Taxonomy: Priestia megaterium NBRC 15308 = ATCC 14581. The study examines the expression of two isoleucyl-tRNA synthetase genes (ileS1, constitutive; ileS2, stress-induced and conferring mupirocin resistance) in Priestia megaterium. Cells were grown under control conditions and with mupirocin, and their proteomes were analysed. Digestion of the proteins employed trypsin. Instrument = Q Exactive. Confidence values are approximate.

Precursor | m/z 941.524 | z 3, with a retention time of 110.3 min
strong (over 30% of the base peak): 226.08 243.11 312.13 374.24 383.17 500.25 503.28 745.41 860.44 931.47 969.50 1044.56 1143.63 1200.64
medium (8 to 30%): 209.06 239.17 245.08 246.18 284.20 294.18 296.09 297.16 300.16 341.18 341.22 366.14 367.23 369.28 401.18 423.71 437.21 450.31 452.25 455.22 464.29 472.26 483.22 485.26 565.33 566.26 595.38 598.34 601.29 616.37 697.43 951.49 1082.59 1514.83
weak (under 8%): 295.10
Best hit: NQSAVTPTIGLILGSGLGVLADEIEGAVK
Confidence in the match: firm, 99%
Intensity explained: 80%; Backbone bonds with an ion: 17 of 28; Organism: Priestia megaterium; Neutral mass: 2821.550 Da; Stretches of unproven order: N1-Q2, S3-A4, P7-G10, G14-L17, G26-A27, V28-K29
Peak assignments: 246.18 is y2 | 374.24 is y4 | 503.28 is y5 | 616.37 is y6 | 745.41 is y7 | 860.44 is y8 | 931.47 is y9 | 1044.56 is y10 | 1143.63 is y11 | 1200.64 is y12 | 1514.83 is y16 | 243.11 is b2 | 401.18 is b4 | 500.25 is b5 | 601.29 is b6 | 969.50 is b10 | 1082.59 is b11 | 226.08 is b2-NH3 | 312.13 is b3-H2O | 383.17 is b4-H2O | 483.22 is b5-NH3 | 951.49 is b10-H2O | 245.08 is internal DE | 284.20 is internal IGL | 300.16 is internal TPT | 341.22 is internal GVLA | 595.38 is internal PTIGLI